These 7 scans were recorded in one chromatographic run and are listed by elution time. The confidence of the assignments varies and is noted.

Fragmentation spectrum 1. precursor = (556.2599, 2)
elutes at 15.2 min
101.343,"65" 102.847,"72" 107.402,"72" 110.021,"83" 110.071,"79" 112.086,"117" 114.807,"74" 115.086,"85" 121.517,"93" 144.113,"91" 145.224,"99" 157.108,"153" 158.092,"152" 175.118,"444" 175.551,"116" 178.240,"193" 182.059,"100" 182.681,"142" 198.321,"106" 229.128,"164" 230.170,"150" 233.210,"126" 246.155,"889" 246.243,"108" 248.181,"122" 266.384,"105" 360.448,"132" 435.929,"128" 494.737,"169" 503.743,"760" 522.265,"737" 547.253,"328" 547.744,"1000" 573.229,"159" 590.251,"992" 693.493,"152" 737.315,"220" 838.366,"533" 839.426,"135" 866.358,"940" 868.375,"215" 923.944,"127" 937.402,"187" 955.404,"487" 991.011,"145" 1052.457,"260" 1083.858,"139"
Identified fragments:
175.12 y1 +R
246.16 y2 +A
522.27 y4 +FE
868.38 y8
955.40 y9 +S
590.25 b6
737.32 b7 +F
866.36 b8 +E
937.40 b9 +A
157.11 y1-H2O
158.09 y1-NH3
229.13 y2-NH3
573.23 b6-NH3
838.37 a8
547.25 parent-H2O 2+
547.74 parent-NH3 2+
112.09 immonium R-NH3
Proposed sequence: RSGSSDFEAR [99%]
Error: -0.1 ppm

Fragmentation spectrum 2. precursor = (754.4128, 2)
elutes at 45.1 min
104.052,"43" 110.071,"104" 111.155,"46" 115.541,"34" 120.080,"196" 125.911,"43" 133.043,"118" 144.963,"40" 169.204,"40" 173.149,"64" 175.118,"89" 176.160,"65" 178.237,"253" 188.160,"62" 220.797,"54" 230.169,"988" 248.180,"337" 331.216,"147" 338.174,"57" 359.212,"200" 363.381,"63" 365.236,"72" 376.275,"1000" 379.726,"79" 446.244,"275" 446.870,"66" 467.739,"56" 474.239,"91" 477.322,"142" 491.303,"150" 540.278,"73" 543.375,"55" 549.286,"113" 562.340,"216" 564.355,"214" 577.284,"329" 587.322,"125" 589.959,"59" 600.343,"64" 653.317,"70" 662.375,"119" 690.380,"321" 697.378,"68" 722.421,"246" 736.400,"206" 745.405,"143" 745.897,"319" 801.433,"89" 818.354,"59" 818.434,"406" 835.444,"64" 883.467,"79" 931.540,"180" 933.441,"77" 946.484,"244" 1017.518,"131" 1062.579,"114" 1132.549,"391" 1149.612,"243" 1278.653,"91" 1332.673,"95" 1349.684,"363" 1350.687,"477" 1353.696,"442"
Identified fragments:
376.28 y1 +K[+229.1629]
491.30 y2 +D
562.34 y3 +A
931.54 y6 +LQQ
1062.58 y7 +M
1149.61 y8 +S
359.21 b1 +[+229.1629]-E
446.24 b2 +S
577.28 b3 +M
818.43 b5 +LQ
946.48 b6 +Q
1017.52 b7 +A
1132.55 b8 +D
801.43 y5-NH3
331.22 a1
549.29 a3
745.41 parent-H2O 2+
745.90 parent-NH3 2+
104.05 immonium M
230.17 cleaved tag
Proposed sequence: [+229.1629]-ESMLQQADK[+229.1629] [99%]
Error: -0.5 ppm

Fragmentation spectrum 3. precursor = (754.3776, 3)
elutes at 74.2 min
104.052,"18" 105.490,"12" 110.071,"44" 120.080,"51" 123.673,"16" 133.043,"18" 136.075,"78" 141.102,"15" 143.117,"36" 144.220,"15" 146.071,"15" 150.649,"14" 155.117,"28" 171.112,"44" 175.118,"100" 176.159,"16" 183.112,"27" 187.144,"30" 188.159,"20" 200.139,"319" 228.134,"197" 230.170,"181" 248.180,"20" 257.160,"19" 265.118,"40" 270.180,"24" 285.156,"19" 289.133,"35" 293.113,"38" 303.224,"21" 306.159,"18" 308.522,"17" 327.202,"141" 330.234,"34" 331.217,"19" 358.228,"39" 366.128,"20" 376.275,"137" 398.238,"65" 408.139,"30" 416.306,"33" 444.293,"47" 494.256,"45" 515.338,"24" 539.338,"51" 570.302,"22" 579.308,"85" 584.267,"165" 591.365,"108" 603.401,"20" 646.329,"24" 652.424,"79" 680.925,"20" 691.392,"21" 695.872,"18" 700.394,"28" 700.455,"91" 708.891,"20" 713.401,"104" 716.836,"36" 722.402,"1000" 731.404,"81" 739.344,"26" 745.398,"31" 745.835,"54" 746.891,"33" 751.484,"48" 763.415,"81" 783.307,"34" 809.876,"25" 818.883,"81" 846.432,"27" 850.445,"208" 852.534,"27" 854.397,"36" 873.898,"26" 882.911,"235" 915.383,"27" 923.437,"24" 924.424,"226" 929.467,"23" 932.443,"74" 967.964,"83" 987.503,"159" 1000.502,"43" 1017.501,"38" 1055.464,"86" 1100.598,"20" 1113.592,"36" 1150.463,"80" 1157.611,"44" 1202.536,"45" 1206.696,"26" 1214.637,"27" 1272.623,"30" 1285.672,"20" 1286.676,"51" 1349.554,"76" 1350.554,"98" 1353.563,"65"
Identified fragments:
376.28 y1 +K[+229.1629]
591.37 y3 +NT
763.42 y5 +GD
850.45 y6 +S
987.50 y7 +H
494.26 y7 2+
1157.61 y9 +GL
579.31 y9 2+
716.84 y11 2+ +C[+57.0215]D
818.88 y13 2+ +GF
854.40 y14 2+ +A
882.91 y15 2+ +G
932.44 y16 2+ +V
967.96 y17 2+ +A
1017.50 y18 2+ +V
228.13 b2 +NI
327.20 b3 +V
398.24 b4 +A
745.40 y5-H2O
570.30 y9-H2O 2+
809.88 y13-H2O 2+
873.90 y15-H2O 2+
923.44 y16-H2O 2+
200.14 a2
270.18 internal VAV
285.16 internal VGAG
110.07 immonium H
120.08 immonium F
133.04 immonium C(cam)
230.17 cleaved tag
Proposed sequence: NIVAVGAGFC[+57.0215]DGLHSGDNTK[+229.1629] [99%]
Error: +0.0 ppm

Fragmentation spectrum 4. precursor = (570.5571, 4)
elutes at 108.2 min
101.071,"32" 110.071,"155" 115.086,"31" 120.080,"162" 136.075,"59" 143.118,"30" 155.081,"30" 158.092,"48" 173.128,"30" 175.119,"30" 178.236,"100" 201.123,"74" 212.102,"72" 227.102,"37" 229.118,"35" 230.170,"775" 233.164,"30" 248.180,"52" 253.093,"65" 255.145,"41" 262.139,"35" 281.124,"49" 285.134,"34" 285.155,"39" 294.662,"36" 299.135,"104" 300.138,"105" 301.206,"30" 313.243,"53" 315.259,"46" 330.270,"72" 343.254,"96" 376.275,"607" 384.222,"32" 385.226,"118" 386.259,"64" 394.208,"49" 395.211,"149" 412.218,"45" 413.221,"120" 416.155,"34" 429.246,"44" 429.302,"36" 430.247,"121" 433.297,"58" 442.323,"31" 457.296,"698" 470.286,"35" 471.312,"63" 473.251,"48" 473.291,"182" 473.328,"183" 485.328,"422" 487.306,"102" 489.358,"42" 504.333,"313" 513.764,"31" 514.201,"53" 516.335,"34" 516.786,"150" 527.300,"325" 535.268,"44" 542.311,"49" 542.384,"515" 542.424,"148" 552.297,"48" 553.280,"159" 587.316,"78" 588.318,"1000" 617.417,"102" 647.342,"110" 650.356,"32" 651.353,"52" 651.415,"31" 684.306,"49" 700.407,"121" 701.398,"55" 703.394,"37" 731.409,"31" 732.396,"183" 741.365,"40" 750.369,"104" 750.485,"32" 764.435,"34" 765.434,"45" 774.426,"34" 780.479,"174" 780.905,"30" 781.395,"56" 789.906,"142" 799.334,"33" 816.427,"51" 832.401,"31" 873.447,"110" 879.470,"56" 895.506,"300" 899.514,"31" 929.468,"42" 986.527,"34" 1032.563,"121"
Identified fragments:
376.28 y1 +K[+229.1629]
504.33 y2 +Q
617.42 y3 +L
780.48 y4 +Y
895.51 y5 +D
1032.56 y6 +H
516.79 y6 2+
647.34 y8 2+ +NF
732.40 y10 2+ +GI
789.91 y11 2+ +D
473.29 b2 +K[+229.1629]D
588.32 b3 +D
294.66 b3 2+
701.40 b4 +L
816.43 b5 +D
873.45 b6 +G
986.53 b7 +I
750.37 b11 2+
487.31 y2-NH3
780.91 y11-H2O 2+
781.40 y11-NH3 2+
741.37 b11-H2O 2+
330.27 a1
201.12 internal DL-CO
229.12 internal DL
253.09 internal HD
285.13 internal FH
285.16 internal GIN
416.16 internal HDY
514.20 internal NFHD
101.07 immonium Q
110.07 immonium H
120.08 immonium F
136.08 immonium Y
230.17 cleaved tag
Proposed sequence: K[+229.1629]DDLDGINFHDYLQK[+229.1629] [99%]
Error: -0.3 ppm

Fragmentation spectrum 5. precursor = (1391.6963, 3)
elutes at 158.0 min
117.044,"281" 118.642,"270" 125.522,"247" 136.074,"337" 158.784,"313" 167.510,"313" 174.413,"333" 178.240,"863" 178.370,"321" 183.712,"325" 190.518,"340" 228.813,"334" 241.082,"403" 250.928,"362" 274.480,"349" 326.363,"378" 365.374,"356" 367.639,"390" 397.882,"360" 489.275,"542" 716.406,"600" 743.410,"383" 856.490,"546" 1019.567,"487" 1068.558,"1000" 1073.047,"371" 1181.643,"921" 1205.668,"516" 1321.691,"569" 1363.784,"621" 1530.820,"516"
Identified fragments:
489.28 y4
716.41 y6 +NI
1205.67 y11
1530.82 y14 +PID
743.41 b5
856.49 b6 +L
1019.57 b7 +Y
136.07 immonium Y
Proposed sequence: [+229.1629]-ESPLSLYNEELVSM[+15.9949]NVQGNYEPIDATGFININSLR selected as M+1 [60%]

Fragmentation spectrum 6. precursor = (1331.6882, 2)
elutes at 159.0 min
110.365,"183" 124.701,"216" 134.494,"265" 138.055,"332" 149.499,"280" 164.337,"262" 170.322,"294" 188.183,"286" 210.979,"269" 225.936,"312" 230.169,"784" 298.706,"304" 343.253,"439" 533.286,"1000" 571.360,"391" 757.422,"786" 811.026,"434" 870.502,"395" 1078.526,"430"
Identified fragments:
533.29 y5
1078.53 y10
343.25 b1 +[+229.1629]-L
571.36 b3 +VE
757.42 b5 +EG
870.50 b6 +I
230.17 cleaved tag
Proposed sequence: [+229.1629]-LVEEGIVSPSDLDLVMSDGLGMR selected as M+1 [90%]

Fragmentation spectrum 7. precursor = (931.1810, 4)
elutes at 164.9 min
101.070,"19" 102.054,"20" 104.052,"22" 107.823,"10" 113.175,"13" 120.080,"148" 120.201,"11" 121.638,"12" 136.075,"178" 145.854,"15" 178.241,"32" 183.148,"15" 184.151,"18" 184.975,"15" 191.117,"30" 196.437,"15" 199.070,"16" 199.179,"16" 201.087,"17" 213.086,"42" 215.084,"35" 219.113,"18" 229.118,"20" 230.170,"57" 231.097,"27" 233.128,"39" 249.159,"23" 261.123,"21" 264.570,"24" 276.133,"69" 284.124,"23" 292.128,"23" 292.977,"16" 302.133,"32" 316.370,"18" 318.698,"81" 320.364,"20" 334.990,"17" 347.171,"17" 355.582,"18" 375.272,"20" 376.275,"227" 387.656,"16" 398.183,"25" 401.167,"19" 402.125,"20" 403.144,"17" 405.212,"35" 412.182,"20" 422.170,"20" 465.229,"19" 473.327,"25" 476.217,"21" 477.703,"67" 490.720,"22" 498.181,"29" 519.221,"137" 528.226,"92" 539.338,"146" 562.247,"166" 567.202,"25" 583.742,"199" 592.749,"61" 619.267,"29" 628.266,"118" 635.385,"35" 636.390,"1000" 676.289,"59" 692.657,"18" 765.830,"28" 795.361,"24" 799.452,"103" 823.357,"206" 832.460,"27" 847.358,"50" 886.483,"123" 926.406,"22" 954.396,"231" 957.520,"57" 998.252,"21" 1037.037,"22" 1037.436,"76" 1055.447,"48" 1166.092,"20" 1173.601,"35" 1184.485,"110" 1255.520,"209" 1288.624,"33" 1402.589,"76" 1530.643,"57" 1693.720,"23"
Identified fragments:
376.28 y1 +K[+229.1629]
539.34 y2 +Y
636.39 y3 +P
318.70 y3 2+
799.45 y4 +Y
886.48 y5 +S
957.52 y6 +A
1173.60 y8 +SE
1288.62 y9 +D
562.25 b3 +[+229.1629]-GC[+57.0215]N[+0.9840]
619.27 b4 +G
676.29 b5 +G
823.36 b6 +F
954.40 b7 +M
1055.45 b8 +T
1184.49 b9 +E
1255.52 b10 +A
1402.59 b11 +F
1530.64 b12 +Q
1693.72 b13 +Y
1037.44 b8-H2O
795.36 a6
926.41 a7
191.12 internal AF-CO
201.09 internal EA
213.09 internal TE-H2O
219.11 internal AF
229.12 internal ID
231.10 internal TE
233.13 internal YP-CO
261.12 internal YP
276.13 internal FQ
284.12 internal TEA-H2O
292.13 internal QY
302.13 internal TEA
347.17 internal AFQ
403.14 internal DSEA
405.21 internal QYI
101.07 immonium Q
102.05 immonium E
104.05 immonium M
120.08 immonium F
136.08 immonium Y
230.17 cleaved tag
Proposed sequence: [+229.1629]-GC[+57.0215]N[+0.9840]GGFMTEAFQYIIDNNGIDSEASYPYK[+229.1629] selected as M+1 [90%]

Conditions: Biological source: Felis catus. Sample conditions: material: kidney cortex. Proteolytic enzyme: trypsin. Instrument of acquisition: Orbitrap Fusion Lumos.